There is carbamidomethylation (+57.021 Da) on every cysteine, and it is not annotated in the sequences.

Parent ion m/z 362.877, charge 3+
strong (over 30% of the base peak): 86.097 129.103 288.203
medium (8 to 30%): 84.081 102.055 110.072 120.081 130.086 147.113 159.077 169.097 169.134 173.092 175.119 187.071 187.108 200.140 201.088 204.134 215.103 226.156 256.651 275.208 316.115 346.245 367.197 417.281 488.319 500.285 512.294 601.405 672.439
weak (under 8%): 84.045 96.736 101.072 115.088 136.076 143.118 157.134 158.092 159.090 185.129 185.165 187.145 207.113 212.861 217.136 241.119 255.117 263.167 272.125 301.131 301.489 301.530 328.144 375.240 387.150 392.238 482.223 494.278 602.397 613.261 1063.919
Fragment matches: 129.103 -> y1-18, 86.097 -> imm(L/I), 84.081 -> imm(K-17), 488.319 -> y5, 316.115 -> internal-DAE, 417.281 -> y4, 147.113 -> y1, 672.439 -> y7, 601.405 -> y6, 102.055 -> imm(E), 346.245 -> y3, 275.208 -> y2, 187.108 -> a2, 215.103 -> b2, 130.086 -> y1-17, 84.045 -> imm(E-18), 387.150 -> internal-DAEA, 272.125 -> internal-AEA, 494.278 -> y10^2, 392.238 -> y8-18^2
ID: VDAEAIAAAKK, 99%
Formula: C47H83N13O16
Bonds covered: 9 of 10
Protein match: D-3-phosphoglycerate dehydrogenase (serA, A0ABY6IC59)
Position in protein: 56-66
Organism: Streptomyces peucetius
Precursor neutral mass: 1085.609 Da

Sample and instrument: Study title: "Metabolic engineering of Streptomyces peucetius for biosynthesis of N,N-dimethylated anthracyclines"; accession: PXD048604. Species of origin: Streptomyces peucetius subsp. caesius. Peptides were produced with trypsin as the protease. Fragmentation was carried out by HCD, with Q Exactive HF as the instrument.